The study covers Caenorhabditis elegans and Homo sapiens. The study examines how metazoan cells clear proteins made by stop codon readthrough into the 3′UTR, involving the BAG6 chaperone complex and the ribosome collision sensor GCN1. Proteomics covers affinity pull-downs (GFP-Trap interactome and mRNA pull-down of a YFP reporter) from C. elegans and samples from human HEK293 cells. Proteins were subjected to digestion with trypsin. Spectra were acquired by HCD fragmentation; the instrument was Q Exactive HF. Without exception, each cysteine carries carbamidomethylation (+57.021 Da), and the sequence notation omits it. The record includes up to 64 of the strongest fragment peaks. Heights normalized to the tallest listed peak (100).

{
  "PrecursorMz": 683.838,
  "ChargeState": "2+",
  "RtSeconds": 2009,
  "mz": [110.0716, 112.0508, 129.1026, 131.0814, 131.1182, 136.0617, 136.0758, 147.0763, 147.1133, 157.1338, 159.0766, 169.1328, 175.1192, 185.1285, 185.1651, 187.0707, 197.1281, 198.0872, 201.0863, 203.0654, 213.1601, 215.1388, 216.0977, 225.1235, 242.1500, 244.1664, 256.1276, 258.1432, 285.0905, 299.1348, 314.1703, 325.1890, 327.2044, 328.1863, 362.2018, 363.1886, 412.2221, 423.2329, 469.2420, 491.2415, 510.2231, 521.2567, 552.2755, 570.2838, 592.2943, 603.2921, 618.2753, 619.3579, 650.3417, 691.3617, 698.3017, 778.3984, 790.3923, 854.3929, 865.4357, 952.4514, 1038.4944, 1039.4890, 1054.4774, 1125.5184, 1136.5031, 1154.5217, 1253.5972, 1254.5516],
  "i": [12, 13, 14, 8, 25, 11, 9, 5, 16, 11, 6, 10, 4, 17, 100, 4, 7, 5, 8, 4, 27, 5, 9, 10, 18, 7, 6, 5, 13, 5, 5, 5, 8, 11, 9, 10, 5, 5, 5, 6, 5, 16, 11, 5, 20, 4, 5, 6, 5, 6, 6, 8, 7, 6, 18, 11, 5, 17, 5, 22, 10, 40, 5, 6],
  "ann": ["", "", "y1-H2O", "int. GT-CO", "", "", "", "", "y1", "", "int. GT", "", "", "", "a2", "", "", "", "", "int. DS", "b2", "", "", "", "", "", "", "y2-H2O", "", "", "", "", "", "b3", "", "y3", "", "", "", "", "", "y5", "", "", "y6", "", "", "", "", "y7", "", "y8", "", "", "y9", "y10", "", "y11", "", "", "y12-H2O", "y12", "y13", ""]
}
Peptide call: LVDSSSSVAGTSEK
Assignment confidence: high, 99%
Modifications: none
Formula: C55H95N15O25
Monoisotopic mass: 1365.6624 Da
Matched intensity: 49%
Bonds covered: 11 of 13
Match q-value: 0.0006
From protein: BRCA1-associated protein homolog 2 (brap-2, Q95QN6)
Residues: 97-110
Protein's organism: Caenorhabditis elegans
Stretches of unproven order: G10-T11, S12-E13
Probable second peptide in the scan: IAEAEGVSTSEM[Oxidation]K (2+, m/z 684.32): 185.1285 b2, 314.1703 b3, 510.2231 y4, 698.3017 y6, 854.3929 y8, 1054.4774 y10, 1254.5516 y12